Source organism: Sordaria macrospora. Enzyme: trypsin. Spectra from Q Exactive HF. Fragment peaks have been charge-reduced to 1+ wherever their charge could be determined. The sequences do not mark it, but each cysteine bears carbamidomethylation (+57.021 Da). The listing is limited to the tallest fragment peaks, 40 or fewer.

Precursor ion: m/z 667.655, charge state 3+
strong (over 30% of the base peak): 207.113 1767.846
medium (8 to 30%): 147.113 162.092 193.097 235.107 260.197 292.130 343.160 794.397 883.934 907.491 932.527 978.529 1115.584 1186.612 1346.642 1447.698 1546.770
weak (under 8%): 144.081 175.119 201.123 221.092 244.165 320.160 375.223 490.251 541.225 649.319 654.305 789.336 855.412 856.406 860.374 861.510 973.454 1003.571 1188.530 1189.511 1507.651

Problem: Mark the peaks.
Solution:
| m/z | ion |
|---|---|
| 147.113 | y1 |
| 260.197 | y2 |
| 375.223 | y3 |
| 794.397 | y7 |
| 907.491 | y8 |
| 978.529 | y9 |
| 1115.584 | y10 |
| 1186.612 | y11 |
| 1346.642 | y12 |
| 1447.698 | y13 |
| 1546.770 | y14 |
| 855.412 | y15++ |
| 883.934 | y16++ |
| 235.107 | b2 |
| 292.130 | b3 |
| 207.113 | a2 |
| 193.097 | internal GY-CO |
| 201.123 | internal VT |
| 221.092 | internal GY |
| 320.160 | internal GYV |
| 343.160 | internal NDL |

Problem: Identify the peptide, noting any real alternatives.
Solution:
- SFGYVTCAHAISFANDLK (99%)

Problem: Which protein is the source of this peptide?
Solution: OPT oligopeptide transporter (SMACR_03063, A0A8S8ZU29), residues 642 to 659.

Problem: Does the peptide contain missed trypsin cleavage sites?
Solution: There are none.

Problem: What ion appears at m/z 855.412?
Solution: What appears at m/z 855.412 is y15++, namely the last 15 residues (YVTCAHAISFANDLK), charge 2+.

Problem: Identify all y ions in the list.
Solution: y1, y2, y3, y7, y8, y9, y10, y11, y12, y13, y14, y15 and y16.